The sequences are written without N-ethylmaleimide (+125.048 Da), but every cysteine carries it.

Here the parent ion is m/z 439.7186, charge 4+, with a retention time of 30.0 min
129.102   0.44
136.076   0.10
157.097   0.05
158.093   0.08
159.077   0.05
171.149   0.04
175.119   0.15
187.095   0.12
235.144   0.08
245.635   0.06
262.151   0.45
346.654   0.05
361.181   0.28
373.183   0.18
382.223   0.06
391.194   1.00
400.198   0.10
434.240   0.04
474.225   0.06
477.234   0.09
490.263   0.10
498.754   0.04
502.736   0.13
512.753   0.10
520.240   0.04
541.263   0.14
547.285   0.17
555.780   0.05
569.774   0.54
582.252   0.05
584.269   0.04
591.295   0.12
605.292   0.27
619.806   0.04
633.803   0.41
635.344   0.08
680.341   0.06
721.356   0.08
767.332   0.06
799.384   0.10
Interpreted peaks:
m/z 175.119: y1 +R
m/z 262.151: y2 +S
m/z 391.194: y3 +E
m/z 490.263: y4 +V
m/z 245.635: y4++
m/z 547.285: y5 +G
m/z 400.198: b3 +VYH
m/z 799.384: b6 +DRQ
m/z 477.234: b8++ +PG
m/z 512.753: b9++ +A
m/z 541.263: b10++ +G
m/z 361.181: b10+++
m/z 569.774: b11++ +G
m/z 605.292: b12++ +A
m/z 633.803: b13++ +G
m/z 158.093: y1-NH3
m/z 373.183: y3-H2O
m/z 187.095: y3-H2O++
m/z 235.144: a2
m/z 129.102: int. GV-CO
m/z 157.097: int. GV
m/z 382.223: int. RQP
m/z 136.076: Y immonium
Top candidate: VYHDRQPGAGGAGVESR, probability 99%
Modifications: none
Calculated mass: 1754.8448 Da
Species: Drosophila melanogaster
Measured neutral mass: 1754.845 Da
Residues whose order the peaks leave open: V1-H3, D4-Q6, P7-G8

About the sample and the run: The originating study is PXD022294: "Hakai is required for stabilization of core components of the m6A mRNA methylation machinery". The sample comes from Drosophila melanogaster. Conditions of this sample: strain: S2R+; material: cells; genotype: control knockdown (lacZ dsRNA). Cleavage enzyme: trypsin. Mass spectrometer Q Exactive Plus, fragmentation HCD.